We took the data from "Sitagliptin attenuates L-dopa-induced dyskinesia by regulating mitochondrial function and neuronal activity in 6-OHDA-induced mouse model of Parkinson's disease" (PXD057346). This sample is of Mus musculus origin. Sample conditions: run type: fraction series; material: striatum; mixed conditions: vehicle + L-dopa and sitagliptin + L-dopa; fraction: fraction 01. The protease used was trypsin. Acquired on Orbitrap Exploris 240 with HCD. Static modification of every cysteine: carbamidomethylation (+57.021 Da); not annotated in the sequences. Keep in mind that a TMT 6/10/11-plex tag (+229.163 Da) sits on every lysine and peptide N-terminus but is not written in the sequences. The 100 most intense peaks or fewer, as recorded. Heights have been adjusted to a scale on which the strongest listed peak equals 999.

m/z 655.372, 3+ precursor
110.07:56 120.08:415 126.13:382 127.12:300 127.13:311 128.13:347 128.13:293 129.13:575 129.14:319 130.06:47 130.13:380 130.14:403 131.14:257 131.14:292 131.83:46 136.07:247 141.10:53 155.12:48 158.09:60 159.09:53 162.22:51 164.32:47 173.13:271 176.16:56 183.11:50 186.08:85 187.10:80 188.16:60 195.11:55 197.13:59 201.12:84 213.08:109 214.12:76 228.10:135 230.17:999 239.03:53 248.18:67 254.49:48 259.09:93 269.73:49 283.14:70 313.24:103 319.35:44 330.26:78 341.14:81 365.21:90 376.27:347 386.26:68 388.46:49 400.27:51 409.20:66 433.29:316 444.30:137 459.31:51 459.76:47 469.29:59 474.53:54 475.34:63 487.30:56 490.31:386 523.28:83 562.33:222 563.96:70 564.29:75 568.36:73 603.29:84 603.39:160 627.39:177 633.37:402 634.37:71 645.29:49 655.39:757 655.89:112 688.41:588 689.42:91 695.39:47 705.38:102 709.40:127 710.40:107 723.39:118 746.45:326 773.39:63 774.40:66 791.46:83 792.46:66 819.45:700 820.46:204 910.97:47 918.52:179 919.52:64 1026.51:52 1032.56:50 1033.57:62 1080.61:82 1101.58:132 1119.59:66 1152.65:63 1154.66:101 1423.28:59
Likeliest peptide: LTPFMVNSVLAEGK [near certain, 99%]
Molecular formula: C84[13C]8H152N18[15N]2O24S
Monoisotopic mass: 1963.1218 Da
Intensity explained: 61%
Bond coverage: 11 of 13
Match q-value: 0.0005
Source protein: F-box DNA helicase 1 (Fbh1, Q8K2I9)
Order not shown by the fragments: L1-T2, P3-F4
Ion assignments: y1 (376.27), y2 (433.29), y3 (562.33), y4 (633.37), y5 (746.45), b2 (444.30), b4 (688.41), b5 (819.45), b6 (918.52), b7 (1032.56), b8 (1119.59), y5-NH3++ (365.21), b8-H2O (1101.58), a5 (791.46), imm(F) (120.08), whole tag (230.17), reporter (126.13), reporter (127.12), reporter (127.13), reporter (128.13), reporter (128.13), reporter (129.13), reporter (129.14), reporter (130.13), reporter (130.14), reporter (131.14), reporter (131.14), y4 isotope (634.37), b4 isotope (689.42), a5 isotope (792.46), b5 isotope (820.46), b6 isotope (919.52), b7 isotope (1033.57)